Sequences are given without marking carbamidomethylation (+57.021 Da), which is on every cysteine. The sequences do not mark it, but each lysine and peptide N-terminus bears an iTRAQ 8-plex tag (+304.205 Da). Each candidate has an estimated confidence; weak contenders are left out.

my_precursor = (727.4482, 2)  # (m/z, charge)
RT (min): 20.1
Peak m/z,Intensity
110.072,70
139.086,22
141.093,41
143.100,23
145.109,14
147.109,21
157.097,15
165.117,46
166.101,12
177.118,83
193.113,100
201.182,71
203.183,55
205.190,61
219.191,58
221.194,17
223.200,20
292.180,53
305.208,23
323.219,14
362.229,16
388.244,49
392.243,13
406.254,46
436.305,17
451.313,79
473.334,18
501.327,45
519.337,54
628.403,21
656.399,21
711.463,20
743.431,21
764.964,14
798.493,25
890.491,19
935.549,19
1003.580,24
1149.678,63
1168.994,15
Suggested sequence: TLHSFIK (prob. 0.99)
Modifications: only the fixed ones; Elemental formula: C54[13C]14H112N16[15N]2O16; Calculated monoisotopic mass: 1452.8914 Da; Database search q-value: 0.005; Species: Ctenopharyngodon idella; Neutral mass: 1452.882 Da; Order not shown by the fragments: none
Assignments:
| m/z | ion |
|---|---|
| 451.313 | y1 |
| 110.072 | imm. H |
| 519.337 | b2 |
| 406.254 | b1 |
| 501.327 | b2-H2O |
| 798.493 | y4 |
| 1003.580 | b6 |
| 305.208 | whole tag |
| 656.399 | b3 |
| 628.403 | a3 |
| 743.431 | b4 |
| 711.463 | y3 |
| 935.549 | y5 |
| 890.491 | b5 |

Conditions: Proteins were subjected to digestion with trypsin. What were the spectra measured on? Q Exactive.